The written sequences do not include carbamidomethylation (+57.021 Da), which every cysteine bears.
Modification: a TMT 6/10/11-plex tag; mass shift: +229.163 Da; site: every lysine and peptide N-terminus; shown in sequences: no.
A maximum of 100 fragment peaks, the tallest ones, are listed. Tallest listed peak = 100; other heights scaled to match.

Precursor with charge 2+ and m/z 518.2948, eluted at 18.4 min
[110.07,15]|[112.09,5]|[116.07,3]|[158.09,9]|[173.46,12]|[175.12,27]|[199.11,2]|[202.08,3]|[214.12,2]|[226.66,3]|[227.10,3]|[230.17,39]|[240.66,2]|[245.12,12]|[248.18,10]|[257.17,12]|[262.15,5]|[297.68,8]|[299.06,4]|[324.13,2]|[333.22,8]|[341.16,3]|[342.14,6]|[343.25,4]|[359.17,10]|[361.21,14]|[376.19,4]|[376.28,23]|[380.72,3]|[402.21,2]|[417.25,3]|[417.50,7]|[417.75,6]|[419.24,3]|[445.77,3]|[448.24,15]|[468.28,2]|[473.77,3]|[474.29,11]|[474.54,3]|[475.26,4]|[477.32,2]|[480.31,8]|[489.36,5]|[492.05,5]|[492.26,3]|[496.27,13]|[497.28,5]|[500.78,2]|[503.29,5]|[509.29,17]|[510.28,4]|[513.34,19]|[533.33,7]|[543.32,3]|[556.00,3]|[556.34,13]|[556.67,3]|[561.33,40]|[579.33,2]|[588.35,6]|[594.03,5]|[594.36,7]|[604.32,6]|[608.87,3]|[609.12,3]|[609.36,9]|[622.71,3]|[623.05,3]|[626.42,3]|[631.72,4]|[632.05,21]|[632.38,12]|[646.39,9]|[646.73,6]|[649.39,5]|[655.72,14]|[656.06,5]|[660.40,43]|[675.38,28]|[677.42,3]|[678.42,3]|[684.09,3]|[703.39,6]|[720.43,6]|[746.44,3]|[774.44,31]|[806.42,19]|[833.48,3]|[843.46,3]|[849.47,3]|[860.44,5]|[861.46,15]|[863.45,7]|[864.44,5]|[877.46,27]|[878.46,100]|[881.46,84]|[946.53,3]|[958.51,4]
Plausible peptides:
#1 MSLVNSR	0.99
Modifications: only the fixed ones | Bonds covered: 6 of 6 | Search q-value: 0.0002 | Order taken from the database: none
Ions assigned: 112.09 immonium R-17, 158.09 y1-17, 175.12 y1, 230.17 tag ion, 245.12 y2-17, 262.15 y2, 333.22 a1, 359.17 y3-17, 361.21 b1, 376.19 y3, 448.24 b2, 475.26 y4, 509.29 parent-18^2+, 533.33 a3, 543.32 b3-18, 561.33 b3, 588.35 y5, 660.40 b4, 675.38 y6, 746.44 a5, 774.44 b5, 833.48 a6, 843.46 b6-18, 861.46 b6
Probably mixed in: EHIPEACLK, 3+, precursor 518.96. Ions: 376.28 y1, 489.36 y2, 496.27 b2, 609.36 b3, 649.39 y3, 720.43 y4, 849.47 y5, 946.53 y6

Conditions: Species sampled: Homo sapiens. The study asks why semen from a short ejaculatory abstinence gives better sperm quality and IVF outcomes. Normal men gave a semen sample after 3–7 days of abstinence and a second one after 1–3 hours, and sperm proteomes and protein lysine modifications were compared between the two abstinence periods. For digestion, trypsin was used. Which instrument and fragmentation? Orbitrap Fusion and HCD.